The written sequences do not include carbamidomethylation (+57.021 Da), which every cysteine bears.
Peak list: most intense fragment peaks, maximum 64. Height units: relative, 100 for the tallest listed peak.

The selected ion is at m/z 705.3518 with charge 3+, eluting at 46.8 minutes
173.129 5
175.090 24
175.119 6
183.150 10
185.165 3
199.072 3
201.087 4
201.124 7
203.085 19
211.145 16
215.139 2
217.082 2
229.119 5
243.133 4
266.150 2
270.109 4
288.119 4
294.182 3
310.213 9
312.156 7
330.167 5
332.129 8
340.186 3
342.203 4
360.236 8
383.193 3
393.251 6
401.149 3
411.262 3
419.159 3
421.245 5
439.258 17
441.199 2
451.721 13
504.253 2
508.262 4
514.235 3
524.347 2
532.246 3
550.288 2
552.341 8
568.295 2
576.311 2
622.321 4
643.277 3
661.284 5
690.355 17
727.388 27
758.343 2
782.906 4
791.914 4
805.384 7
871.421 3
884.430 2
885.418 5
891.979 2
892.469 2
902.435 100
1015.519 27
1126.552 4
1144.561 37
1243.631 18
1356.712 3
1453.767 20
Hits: {"MAESLEPLVELPDNSEGKR": 0.99}
Modifications: none | Calculated monoisotopic mass: 2113.0361 Da | Explained intensity: 94% | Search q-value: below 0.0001 | Observed mass: 2113.034 Da
Peak identities:
902.435,y8
1144.561,y10
727.388,y13++
1015.519,y9
175.090,a2
1453.767,y13
203.085,b2
1243.631,y11
690.355,y6
439.258,int(EPLV)
211.145,int(PL)
451.721,y8++
183.150,int(PL-CO)
310.213,int(PLV)
332.129,b3
552.341,int(PLVEL)
360.236,y3
312.156,int(ESL-H2O)
805.384,y7
201.124,int(SL)
175.119,y1
229.119,int(VE)
173.129,int(SL-CO)
885.418,y8-NH3
661.284,b6
330.167,int(ESL)
201.087,int(AE)
243.133,int(LE)
342.203,int(LVE)
288.119,int(AES)
270.109,int(AES-H2O)
782.906,y14-H2O++
1126.552,y10-H2O
791.914,y14++
508.262,y9++
622.321,y11++
1356.712,y12
419.159,b4
871.421,b8
401.149,b4-H2O
199.072,int(ES-H2O)
340.186,int(LEP)
532.246,b5
643.277,b6-H2O
514.235,b5-H2O
217.082,int(ES)
884.430,y8-H2O
504.253,a5
758.343,b7
576.311,y5
215.139,int(LE-CO)

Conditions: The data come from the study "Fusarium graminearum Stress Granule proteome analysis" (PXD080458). Material from Fusarium graminearum was analysed. Conditions of this sample: extract: stress granule-enriched fraction. Proteins were cut into peptides with trypsin. MS/MS acquired on Q Exactive.